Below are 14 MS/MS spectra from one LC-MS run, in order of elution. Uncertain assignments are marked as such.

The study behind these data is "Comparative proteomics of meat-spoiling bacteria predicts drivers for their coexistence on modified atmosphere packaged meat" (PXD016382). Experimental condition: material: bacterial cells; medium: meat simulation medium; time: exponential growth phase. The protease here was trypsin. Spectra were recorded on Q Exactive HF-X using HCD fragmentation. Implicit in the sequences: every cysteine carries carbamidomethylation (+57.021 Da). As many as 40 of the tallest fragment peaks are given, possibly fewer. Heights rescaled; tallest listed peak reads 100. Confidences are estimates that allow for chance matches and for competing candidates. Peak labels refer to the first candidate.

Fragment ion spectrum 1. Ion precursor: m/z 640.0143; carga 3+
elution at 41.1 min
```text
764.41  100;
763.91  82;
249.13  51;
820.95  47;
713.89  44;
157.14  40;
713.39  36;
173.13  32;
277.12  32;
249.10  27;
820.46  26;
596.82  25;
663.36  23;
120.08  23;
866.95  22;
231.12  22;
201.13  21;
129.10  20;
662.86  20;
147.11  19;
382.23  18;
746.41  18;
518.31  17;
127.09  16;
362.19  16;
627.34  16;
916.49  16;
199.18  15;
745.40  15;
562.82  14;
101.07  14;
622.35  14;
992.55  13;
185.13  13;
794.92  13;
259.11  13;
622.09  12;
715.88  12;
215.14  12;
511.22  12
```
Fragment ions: y1 147.11, y4 518.31, y9^2+ 562.82, y10^2+ 627.34, y11^2+ 662.86, y12^2+ 713.39, y13^2+ 763.91, y14^2+ 820.46, b2 277.12, y1-H2O 129.10, b2-H2O 259.11, a2 249.13, Imm-Q 101.07, Imm-F 120.08, y11^2+ M+1 663.36, y12^2+ M+1 713.89, y13^2+ M+1 764.41, y14^2+ M+1 820.95
Best hit: EFITTAEHQDLLTNRK selected as M+2 (near certain, 99%)
Backbone bonds with an ion: 8 of 15
Protein: Hydroxymethylglutaryl-CoA synthase (RAK27_11100, A0AAW9K688)
Taxon: Carnobacterium maltaromaticum

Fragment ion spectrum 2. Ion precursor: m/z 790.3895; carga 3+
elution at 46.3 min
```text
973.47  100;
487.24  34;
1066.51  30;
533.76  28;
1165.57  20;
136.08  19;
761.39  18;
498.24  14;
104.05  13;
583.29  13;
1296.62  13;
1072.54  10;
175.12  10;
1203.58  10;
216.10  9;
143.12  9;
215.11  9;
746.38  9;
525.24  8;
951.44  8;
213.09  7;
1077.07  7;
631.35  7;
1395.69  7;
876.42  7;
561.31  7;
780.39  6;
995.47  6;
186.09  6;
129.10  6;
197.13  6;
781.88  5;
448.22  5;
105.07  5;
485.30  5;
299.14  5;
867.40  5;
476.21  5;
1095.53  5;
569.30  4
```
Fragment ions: y1 175.12, y4 448.22, y5 561.31, y7 761.39, y8 876.42, y9 973.47, y9^2+ 487.24, y10 1072.54, y11 1203.58, b2 186.09, b8 867.40, b10 995.47, b10^2+ 498.24, b11 1066.51, b11^2+ 533.76, b12 1165.57, b12^2+ 583.29, b13 1296.62, b14 1395.69, y4-NH3^2+ 216.10, b11-NH3^2+ 525.24, int. VP 197.13, int. PD 213.09, Imm-M 104.05
Best hit: NAESLTHNGAAVMVPDAELTGDR selected as M+1 (near certain, 99%)
Backbone bonds with an ion: 12 of 22
Protein: UDP-N-acetylglucosamine--N-acetylmuramyl-(pentapeptide) pyrophosphoryl-undecaprenol N-acetylglucosamine transferase (murG, A0AAW9K8L1)
Taxon: Carnobacterium maltaromaticum

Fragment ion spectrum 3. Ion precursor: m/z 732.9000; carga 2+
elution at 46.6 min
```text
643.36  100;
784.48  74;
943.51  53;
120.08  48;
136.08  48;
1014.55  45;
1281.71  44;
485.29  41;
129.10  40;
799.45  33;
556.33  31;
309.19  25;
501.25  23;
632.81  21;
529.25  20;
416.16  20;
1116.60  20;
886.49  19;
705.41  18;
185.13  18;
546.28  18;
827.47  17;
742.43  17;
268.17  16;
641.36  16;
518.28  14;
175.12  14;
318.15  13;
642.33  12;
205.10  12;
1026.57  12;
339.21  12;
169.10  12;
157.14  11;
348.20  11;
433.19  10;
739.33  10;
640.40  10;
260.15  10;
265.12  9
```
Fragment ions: y1 175.12, y7 784.48, y10 1116.60, b2 185.13, b3 348.20, a2 157.14, Imm-Y 136.08
Best hit: LAYTACPTNAILR selected as M+1 (likely, 65%)

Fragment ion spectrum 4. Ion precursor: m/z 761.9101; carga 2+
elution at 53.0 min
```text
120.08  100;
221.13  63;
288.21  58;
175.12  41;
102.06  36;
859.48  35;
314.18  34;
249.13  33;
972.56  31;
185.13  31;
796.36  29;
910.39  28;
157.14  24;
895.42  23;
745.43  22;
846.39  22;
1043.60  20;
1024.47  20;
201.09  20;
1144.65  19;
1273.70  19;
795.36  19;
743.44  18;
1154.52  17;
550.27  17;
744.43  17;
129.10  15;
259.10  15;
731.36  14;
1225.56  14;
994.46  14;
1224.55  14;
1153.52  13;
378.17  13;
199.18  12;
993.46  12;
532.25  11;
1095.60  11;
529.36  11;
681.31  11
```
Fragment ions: y1 175.12, y5 529.36, y7 745.43, y8 859.48, y9 972.56, y10 1043.60, y11 1144.65, y12 1273.70, b2 249.13, b3 378.17, b9 993.46, b5-H2O 532.25, a2 221.13, int. AL-CO 157.14, int. AL 185.13, Imm-E 102.06, Imm-F 120.08, b9 M+1 994.46
Best hit: TFETALNSEGLLAR selected as M+1 (near certain, 99%)
Backbone bonds with an ion: 8 of 13
Protein: histidine kinase (RAK27_04045, A0AAW9JN28)
Taxon: Carnobacterium maltaromaticum

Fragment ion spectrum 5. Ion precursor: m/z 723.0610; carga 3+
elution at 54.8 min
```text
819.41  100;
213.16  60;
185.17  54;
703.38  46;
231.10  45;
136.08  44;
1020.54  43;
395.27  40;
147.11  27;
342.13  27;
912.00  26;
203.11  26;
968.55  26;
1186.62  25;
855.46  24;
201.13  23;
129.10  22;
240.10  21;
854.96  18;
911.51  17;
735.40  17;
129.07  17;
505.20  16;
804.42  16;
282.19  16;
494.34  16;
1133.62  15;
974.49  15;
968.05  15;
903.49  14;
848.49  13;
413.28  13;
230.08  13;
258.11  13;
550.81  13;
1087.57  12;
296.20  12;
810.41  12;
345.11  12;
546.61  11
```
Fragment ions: y1 147.11, y15^2+ 854.96, y16^2+ 911.51, y17^2+ 968.05, b2 231.10, b10^2+ 550.81, y1-H2O 129.10, a2 203.11, Imm-Y 136.08, y15^2+ M+1 855.46, y16^2+ M+1 912.00, y17^2+ M+1 968.55
Best hit: TEILSETGIREPLYLTAMK selected as M+2 (toss-up, 60%)

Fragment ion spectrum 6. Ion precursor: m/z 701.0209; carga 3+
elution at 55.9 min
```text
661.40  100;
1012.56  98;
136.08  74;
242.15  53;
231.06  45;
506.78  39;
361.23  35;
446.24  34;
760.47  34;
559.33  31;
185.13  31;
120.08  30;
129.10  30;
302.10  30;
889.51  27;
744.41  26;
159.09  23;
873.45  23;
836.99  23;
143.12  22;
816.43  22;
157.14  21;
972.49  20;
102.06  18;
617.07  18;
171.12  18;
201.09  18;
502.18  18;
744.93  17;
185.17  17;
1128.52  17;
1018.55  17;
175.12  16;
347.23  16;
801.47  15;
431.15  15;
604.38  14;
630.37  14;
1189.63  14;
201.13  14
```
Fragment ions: y1 175.12, y4 446.24, y5 559.33, y6 630.37, y7 744.41, y8 873.45, b2 171.12, b10 1128.52, a2 143.12, Imm-E 102.06, Imm-F 120.08, Imm-W 159.09
Best hit: IGWDSDHVFAVENALAAER selected as M+1 (very likely, 90%)
Backbone bonds with an ion: 8 of 18
Protein: tRNA-dihydrouridine synthase (dusB, A0AAW9JYT3)
Taxon: Carnobacterium maltaromaticum

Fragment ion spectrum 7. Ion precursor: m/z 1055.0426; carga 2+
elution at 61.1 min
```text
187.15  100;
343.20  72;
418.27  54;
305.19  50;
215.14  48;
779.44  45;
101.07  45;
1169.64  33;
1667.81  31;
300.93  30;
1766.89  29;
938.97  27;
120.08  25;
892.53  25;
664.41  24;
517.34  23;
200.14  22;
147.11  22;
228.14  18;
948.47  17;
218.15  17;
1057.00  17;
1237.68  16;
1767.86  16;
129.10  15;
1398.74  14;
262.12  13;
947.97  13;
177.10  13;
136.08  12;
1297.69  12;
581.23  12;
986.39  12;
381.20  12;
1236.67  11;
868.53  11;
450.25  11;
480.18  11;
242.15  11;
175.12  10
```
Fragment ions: y1 147.11, y2 218.15, y3 305.19, y4 418.27, y5 517.34, y6 664.41, y7 779.44, y8 892.53, y10 1169.64, y11 1297.69, y12 1398.74, y15 1667.81, y16 1766.89, y17^2+ 947.97, b2 215.14, b3 343.20, y1-H2O 129.10, y2-H2O 200.14, y17-H2O^2+ 938.97, a2 187.15, int. QV 228.14, int. IQ 242.15, Imm-Q 101.07, Imm-F 120.08, Imm-Y 136.08, y17^2+ M+1 948.47
Best hit: TIQVN[Ammonia-loss]GDTQNYIDFVLSAK (likely, 70%)

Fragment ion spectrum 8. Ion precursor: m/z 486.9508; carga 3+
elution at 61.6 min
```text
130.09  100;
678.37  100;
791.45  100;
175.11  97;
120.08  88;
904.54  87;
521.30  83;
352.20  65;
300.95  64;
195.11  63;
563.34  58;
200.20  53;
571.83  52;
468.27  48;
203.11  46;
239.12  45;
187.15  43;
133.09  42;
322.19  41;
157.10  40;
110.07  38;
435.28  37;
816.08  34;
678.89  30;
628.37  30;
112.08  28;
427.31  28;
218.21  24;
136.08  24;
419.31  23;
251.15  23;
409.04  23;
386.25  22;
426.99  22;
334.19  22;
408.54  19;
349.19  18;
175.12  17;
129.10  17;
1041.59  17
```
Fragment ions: y1 175.12, y2 322.19, y3 435.28, y4 563.34, y5 678.37, y6 791.45, y7 904.54, y8 1041.59, y8^2+ 521.30, y9^2+ 571.83, y10^2+ 628.37, y11^2+ 678.89, b2 203.11, a2 175.11, int. TH 239.12, int. HL 251.15, int. ITH-H2O 334.19, int. ITH 352.20, Imm-H 110.07, Imm-F 120.08
Best hit: TTITHLIDQIFR selected as M+1 (near certain, 99%)
Backbone bonds with an ion: 11 of 11

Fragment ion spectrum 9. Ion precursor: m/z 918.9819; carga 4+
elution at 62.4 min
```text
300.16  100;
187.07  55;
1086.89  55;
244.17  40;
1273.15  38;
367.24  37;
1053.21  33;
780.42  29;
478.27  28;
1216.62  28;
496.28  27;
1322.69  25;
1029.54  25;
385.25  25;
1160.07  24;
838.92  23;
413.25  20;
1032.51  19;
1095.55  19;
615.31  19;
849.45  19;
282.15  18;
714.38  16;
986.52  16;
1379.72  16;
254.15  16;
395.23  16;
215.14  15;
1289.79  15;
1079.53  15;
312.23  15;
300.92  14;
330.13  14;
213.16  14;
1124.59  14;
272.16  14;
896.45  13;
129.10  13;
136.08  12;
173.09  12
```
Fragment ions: y2 244.17, y7 849.45, y9 1079.53, y14^2+ 838.92, y19^2+ 1095.55, y20^2+ 1160.07, y21^2+ 1216.62, y22^2+ 1273.15, y23^2+ 1322.69, y26^3+ 986.52, y27^3+ 1029.54, y28^3+ 1053.21, y29^3+ 1086.89, y30^3+ 1124.59, b2 187.07, b3 300.16, b4 413.25, b7 714.38, y1-H2O 129.10, b3-H2O 282.15, b4-H2O 395.23, b5-H2O 496.28, b9-H2O 896.45, a3 272.16, a4 385.25, int. TA 173.09, int. LV 213.16, int. IT 215.14, int. AEE 330.13
Best hit: EGLITAEEALVLLENEAKAPEENKTETFVEEPK selected as M+2 (very likely, 90%)
Backbone bonds with an ion: 15 of 32
Protein: YvlB/LiaX N-terminal domain-containing protein (RAK27_08825, A0AAW9JT34)
Taxon: Carnobacterium maltaromaticum

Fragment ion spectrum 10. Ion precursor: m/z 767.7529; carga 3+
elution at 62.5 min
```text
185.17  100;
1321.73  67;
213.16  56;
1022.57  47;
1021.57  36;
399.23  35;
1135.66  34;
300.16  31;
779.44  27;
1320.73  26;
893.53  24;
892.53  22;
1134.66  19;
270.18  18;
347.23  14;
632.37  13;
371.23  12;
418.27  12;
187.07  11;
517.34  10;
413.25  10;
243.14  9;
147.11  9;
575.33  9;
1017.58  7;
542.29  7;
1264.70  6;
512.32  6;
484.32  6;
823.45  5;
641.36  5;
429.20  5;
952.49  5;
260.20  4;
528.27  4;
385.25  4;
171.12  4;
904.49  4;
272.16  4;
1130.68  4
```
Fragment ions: y1 147.11, y3 347.23, y5 575.33, y7 823.45, y8 952.49, b3 272.16, b8 904.49, b9 1017.58, b10 1130.68
Best hit: IASALREYLLSMETFPMVTK selected as M+1 (very likely, 85%)
Backbone bonds with an ion: 9 of 19
Protein: Arginine deiminase (arcA, A0AAW9JM70)
Taxon: Carnobacterium maltaromaticum

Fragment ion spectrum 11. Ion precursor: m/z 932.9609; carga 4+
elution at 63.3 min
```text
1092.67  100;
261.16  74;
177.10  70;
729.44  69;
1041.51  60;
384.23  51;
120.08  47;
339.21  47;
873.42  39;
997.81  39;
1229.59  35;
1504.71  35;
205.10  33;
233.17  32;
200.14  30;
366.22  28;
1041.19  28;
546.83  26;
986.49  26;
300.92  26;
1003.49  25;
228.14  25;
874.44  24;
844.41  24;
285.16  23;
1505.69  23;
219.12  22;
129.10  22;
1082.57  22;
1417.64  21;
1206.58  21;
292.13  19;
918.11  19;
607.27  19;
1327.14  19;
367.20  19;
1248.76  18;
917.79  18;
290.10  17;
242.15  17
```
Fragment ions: y24^3+ 917.79, y26^2+ 1504.71, y26^3+ 1003.49, y27^3+ 1041.19, b2 205.10, b3 292.13, y1-H2O 129.10, a2 177.10, Imm-F 120.08
Best hit: GFSSDIIQEVLQNIDTQKDDEDEYAALKDQGDK selected as M+1 (long shot, 35%); GFSSDIIQEVLQN[Deamidated]IDTQKDDEDEYAALKDQGDK (long shot, 5%)
The 1 Da shift has two readings: isotope or deamidation.

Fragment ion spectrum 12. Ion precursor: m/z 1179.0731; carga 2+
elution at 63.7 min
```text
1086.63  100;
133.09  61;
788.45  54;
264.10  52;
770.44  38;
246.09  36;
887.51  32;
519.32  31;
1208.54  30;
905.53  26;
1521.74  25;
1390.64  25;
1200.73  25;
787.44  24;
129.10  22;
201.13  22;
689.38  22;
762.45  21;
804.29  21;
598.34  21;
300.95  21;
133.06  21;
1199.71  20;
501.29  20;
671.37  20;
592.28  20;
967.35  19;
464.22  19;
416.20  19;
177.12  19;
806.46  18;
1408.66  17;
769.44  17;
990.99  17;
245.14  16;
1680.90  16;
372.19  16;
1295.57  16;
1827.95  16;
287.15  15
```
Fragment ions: y1 133.06, y2 264.10, y4 464.22, y5 592.28, b7 804.29, b8 967.35, b10 1208.54, b11 1295.57, b12 1408.66, b13 1521.74, y2-H2O 246.09, b12-H2O 1390.64, int. TAAQ 372.19
Best hit: GCNEEDVYKLSIITAAQSLMN selected as M+1 (very likely, 85%); GCNEEDVYKLSIITAAQ[Deamidated]SLMN (long shot, 15%)
The 1 Da shift has two readings: isotope or deamidation.
Backbone bonds with an ion: 10 of 20

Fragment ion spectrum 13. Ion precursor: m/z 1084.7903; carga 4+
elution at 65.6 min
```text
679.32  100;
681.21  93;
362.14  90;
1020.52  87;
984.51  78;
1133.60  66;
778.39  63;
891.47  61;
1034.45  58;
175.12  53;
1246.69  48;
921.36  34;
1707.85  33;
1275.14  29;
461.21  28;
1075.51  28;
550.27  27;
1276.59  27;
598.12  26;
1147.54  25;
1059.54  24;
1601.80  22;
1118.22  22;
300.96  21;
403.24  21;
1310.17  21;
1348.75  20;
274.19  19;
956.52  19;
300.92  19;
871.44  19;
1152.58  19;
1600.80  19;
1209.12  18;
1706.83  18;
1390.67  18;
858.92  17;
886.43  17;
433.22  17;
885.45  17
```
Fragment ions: y1 175.12, y2 274.19, y13 1600.80, y19^2+ 1152.58, y20^2+ 1209.12, y22^2+ 1310.17, b8 885.45, b9 984.51, b16^2+ 858.92, y11-H2O^2+ 679.32, a9 956.52, y13 M+1 1601.80
Best hit: AMSDRPQVVPEGSTNFAMISQFVEIPKDMVFTEEYSVR selected as M+1 (toss-up, 60%)

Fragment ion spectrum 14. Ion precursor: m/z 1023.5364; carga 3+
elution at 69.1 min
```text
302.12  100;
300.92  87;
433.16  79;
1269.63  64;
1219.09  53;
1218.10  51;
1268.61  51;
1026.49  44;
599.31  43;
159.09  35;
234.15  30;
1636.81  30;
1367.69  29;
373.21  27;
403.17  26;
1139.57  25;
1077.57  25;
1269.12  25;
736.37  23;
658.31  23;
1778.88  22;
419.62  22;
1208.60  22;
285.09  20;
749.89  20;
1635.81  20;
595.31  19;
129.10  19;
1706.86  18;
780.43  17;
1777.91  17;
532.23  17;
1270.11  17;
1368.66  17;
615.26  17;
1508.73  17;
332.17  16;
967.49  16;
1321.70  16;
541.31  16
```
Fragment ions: y2 234.15, y5 595.31, y9 1026.49, y10 1139.57, y11 1268.61, y12 1367.69, b6 541.31, y1-H2O 129.10, y16-NH3 1706.86, b9-H2O 780.43, int. SETD 433.16
Best hit: VAAEGLASVFVEGNTAAIVEINSETDFVSK selected as M+1 (toss-up, 60%)